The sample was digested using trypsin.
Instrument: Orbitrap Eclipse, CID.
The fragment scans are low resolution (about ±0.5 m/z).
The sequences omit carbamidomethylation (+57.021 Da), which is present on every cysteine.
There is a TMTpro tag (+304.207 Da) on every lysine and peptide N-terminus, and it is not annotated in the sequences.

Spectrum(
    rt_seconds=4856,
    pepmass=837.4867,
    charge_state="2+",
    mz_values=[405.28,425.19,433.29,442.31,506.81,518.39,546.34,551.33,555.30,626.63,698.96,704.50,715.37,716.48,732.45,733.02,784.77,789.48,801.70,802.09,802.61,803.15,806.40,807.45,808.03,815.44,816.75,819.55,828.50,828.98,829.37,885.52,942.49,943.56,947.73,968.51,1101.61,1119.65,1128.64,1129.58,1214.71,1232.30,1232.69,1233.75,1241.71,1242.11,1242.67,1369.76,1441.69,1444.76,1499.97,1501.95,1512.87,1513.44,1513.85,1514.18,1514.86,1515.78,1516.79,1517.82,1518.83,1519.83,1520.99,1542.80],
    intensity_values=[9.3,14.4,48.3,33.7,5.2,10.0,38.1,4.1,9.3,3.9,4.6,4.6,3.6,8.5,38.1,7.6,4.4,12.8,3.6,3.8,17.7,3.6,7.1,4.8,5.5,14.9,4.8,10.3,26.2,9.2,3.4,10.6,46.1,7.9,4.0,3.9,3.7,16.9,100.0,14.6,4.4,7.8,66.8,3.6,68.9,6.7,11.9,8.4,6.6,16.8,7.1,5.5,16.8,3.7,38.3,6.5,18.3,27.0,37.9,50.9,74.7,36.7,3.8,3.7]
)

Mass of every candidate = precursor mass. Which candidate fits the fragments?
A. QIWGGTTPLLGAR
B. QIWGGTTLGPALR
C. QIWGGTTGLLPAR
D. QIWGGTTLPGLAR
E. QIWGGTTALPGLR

Best fit: E
Matches among the b and y ions: 12 for A, 12 for B, 12 for C, 12 for D and 16 for E.

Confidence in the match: firm, 99%
Peak assignments:
- a1, 405.28
- y4-NH3, 425.19
- b1, 433.29
- y4, 442.31
- a2, 518.39
- b2, 546.34
- y5, 555.30
- a3, 704.50
- b3-NH3, 715.37
- b3, 732.45
- b4, 789.48
- y9, 885.52
- y10, 942.49
- y10 iso1, 943.56
- b8-H2O, 1101.61
- b8, 1119.65
- y11, 1128.64
- y11 iso1, 1129.58
- b9-H2O, 1214.71
- b9, 1232.69
- b9 iso1, 1233.75
- y12, 1241.71
- b11-NH3, 1369.76
- b12, 1499.97